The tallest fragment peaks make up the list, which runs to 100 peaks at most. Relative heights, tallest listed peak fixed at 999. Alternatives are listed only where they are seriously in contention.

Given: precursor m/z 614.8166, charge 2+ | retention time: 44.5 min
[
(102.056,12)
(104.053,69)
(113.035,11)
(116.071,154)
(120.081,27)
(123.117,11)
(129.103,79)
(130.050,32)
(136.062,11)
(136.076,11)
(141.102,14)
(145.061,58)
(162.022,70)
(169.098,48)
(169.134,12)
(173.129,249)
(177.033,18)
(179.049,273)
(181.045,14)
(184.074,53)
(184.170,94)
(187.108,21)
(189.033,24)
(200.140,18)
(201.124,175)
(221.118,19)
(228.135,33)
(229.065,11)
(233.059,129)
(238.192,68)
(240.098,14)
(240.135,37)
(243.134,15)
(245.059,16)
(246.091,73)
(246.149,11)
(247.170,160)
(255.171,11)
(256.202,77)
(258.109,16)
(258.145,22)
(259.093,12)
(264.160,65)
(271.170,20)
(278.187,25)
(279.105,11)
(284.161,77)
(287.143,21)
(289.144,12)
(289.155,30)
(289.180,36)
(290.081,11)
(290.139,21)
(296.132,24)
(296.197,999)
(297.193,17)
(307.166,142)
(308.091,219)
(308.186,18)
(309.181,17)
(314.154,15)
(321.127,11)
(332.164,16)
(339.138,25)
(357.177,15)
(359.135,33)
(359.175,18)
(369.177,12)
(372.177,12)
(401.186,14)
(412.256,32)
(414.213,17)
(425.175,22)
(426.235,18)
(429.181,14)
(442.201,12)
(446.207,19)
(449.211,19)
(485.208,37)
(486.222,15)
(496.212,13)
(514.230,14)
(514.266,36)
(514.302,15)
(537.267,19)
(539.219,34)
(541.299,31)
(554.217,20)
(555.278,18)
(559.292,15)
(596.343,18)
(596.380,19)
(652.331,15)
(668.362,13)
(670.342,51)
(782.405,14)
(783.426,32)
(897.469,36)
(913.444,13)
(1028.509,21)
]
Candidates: {"SLMNLEEKPAP": 0.99}
PTMs: none
Chemical formula: C53H89N13O18S
Monoisotopic mass: 1227.6169 Da
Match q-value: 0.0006
Peaks accounted for: 102.06 immonium E; 104.05 immonium M; 116.07 y1; 169.10 y2-H2O; 173.13 a2; 187.11 y2; 201.12 b2; 284.16 y3; 297.19 internal-KPA; 314.15 b3-H2O; 332.16 b3; 357.18 internal-NLE; 359.18 internal-LMN; 372.18 internal-LEE; 412.26 y4; 426.24 internal-EKPA; 429.18 b4-NH3; 446.21 b4; 486.22 internal-NLEE; 541.30 y5; 559.29 b5; 652.33 y6-H2O; 670.34 y6; 783.43 y7; 897.47 y8; 1028.51 y9

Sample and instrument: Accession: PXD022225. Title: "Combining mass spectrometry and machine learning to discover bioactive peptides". Material from Mus musculus was analysed. Take into account that no protease digestion was applied to these peptides. Acquired with HCD fragmentation.